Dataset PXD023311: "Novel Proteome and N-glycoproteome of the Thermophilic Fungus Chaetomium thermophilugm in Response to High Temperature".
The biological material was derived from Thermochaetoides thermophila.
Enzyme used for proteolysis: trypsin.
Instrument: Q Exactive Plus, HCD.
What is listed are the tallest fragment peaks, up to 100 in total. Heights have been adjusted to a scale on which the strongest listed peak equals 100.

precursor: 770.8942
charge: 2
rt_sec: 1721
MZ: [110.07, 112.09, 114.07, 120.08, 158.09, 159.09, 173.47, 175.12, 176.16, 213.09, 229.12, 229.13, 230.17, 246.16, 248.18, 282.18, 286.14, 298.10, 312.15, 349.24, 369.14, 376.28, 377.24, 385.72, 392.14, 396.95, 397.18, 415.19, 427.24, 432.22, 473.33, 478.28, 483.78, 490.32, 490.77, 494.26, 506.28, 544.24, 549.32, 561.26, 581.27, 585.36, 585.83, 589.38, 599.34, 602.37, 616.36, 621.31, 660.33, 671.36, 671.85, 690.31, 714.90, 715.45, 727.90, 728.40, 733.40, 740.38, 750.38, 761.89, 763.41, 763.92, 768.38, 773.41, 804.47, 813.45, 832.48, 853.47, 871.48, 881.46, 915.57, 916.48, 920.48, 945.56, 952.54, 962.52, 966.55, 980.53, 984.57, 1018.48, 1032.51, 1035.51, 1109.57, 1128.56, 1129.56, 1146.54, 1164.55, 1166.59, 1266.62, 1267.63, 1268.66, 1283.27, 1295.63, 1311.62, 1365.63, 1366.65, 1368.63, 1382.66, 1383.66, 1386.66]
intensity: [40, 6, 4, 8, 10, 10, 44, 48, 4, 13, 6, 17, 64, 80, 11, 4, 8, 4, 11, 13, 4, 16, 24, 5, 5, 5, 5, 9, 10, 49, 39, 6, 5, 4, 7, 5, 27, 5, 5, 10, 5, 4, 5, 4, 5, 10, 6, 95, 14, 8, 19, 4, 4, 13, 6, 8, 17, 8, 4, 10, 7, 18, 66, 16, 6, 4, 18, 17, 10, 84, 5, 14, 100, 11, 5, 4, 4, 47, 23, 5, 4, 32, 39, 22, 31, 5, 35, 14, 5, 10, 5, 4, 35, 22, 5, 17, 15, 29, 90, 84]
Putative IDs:
- (tmt)-FEDFIVEGEAR - very strong
Molecular formula: C67[13C]4H106N15[15N]O22 | Precursor error: -2.2 ppm | Explained intensity: 55% | Bonds covered: 10 of 10 | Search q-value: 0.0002 | From protein: GST N-terminal domain-containing protein (CTHT_0068990, G0SH75) | Location: 188-198 | Organism: Chaetomium thermophilum | Residues the ladder does not order: none
Fragment ions:
ion	m/z
y1	175.12
y2	246.16
y4	432.22
y5	561.26
y6	660.33
y7	773.41
y8	920.48
y9	1035.51
y10	1164.55
b1	377.24
b2	506.28
b3	621.31
b4	768.38
b5	881.46
b6	980.53
b7	1109.57
b8	1166.59
b9	1295.63
y1-NH3	158.09
y2-NH3	229.13
y4-NH3	415.19
y5-NH3	544.24
y9-NH3	1018.48
y10-H2O	1146.54
b6-H2O	962.52
a1	349.24
a2	478.28
a4	740.38
a5	853.47
p-H2O²⁺	761.89
VE internal	229.12
VEG internal	286.14
EDF internal	392.14
imm(R-NH3)	112.09
imm(F)	120.08
intact tag	230.17